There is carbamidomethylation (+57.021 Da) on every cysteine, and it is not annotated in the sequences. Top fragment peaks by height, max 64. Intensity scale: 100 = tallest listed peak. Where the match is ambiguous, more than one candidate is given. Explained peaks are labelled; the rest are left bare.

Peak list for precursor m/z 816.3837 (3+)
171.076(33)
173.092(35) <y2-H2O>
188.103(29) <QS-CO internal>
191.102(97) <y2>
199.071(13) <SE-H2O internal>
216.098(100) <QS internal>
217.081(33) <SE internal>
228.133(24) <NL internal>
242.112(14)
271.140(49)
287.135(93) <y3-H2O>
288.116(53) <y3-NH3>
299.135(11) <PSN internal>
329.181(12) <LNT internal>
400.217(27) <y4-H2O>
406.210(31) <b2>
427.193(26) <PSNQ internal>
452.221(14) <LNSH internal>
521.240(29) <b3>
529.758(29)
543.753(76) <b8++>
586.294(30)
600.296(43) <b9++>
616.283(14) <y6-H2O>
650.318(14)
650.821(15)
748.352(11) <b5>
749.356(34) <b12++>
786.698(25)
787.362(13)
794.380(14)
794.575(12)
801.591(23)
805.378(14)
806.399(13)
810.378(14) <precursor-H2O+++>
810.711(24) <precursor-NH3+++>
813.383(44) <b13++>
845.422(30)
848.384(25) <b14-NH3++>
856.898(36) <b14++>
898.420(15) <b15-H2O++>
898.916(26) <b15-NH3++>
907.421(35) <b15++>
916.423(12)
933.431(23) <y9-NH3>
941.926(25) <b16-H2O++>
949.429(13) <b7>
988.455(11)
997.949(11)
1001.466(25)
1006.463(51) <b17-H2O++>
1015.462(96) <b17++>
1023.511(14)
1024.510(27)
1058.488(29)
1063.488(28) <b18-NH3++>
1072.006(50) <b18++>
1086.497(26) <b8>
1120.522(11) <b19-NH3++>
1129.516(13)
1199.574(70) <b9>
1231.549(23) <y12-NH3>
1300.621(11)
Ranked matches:
* YK(gg)DNLNSHLPSNQSTSELNTA [firm]
Modified residues: a diglycine remnant of ubiquitin on K2; Cleavages seen: 13 of 20; Protein match: Cyclin-dependent kinase 6 (Cdk6, Q64261)

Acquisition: The sample under study is from Mus musculus. Sample conditions: material: macrophages; treatment: lipopolysaccharide; extract: K-ε-GG ubiquitin remnant peptide enrichment. The peptides result from digestion with trypsin. Instrument = Q Exactive; fragmentation = HCD.